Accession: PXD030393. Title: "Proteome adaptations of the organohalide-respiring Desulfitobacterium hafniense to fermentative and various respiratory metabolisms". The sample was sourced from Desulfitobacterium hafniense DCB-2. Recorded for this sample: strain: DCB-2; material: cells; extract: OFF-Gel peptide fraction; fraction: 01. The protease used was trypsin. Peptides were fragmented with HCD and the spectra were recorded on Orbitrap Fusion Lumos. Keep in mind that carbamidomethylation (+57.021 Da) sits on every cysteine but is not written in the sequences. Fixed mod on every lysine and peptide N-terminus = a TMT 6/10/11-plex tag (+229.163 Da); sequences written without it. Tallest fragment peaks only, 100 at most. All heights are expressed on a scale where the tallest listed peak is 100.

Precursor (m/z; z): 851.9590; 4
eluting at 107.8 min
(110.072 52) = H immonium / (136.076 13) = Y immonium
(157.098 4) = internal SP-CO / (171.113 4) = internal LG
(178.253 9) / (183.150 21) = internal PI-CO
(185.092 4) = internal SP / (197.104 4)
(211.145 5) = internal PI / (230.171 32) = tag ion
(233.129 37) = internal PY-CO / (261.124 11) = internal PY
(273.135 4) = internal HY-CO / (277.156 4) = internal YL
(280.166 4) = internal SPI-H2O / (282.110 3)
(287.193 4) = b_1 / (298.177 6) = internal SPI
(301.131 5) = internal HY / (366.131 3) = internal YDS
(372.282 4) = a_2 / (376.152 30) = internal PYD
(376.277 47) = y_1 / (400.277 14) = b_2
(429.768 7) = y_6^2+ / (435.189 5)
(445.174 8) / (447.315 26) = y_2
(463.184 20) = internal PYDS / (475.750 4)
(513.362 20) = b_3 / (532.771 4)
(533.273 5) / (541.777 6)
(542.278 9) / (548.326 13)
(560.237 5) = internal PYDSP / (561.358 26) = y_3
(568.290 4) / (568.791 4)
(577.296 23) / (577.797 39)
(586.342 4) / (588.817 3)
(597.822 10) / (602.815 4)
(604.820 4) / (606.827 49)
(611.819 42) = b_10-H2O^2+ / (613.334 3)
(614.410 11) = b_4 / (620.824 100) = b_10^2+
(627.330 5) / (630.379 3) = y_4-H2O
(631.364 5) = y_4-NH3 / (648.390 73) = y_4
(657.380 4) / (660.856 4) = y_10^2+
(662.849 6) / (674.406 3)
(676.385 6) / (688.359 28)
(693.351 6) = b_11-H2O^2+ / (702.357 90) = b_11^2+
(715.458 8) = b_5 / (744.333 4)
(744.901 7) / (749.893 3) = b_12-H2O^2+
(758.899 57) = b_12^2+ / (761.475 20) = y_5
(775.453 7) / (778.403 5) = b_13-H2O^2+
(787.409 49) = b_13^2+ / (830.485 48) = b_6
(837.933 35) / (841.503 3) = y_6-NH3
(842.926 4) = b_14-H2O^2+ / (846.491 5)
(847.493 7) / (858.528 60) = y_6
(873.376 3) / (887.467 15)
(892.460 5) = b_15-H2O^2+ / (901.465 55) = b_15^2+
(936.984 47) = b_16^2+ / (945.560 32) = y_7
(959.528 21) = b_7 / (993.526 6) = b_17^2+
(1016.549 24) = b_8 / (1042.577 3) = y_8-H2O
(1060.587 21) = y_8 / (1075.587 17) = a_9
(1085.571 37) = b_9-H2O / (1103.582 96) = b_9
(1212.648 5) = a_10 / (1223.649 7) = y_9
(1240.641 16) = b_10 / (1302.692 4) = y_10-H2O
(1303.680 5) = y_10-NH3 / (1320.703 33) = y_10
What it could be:
1) GLITTDEGSHYLGEVALVPYDSPISNAK (0.99)
Mods: only the fixed ones
Formula: C147[13C]8H244N34[15N]2O49
Precursor error: +4.5 ppm
Backbone bonds with an ion: 26 of 27
Protein: Peptidase M29 aminopeptidase II (Dhaf_2902, B8FYK2)
Residues: 302-329
Species: Desulfitobacterium hafniense
Neutral mass: 3403.807 Da
Residues whose order the peaks leave open: E14-V15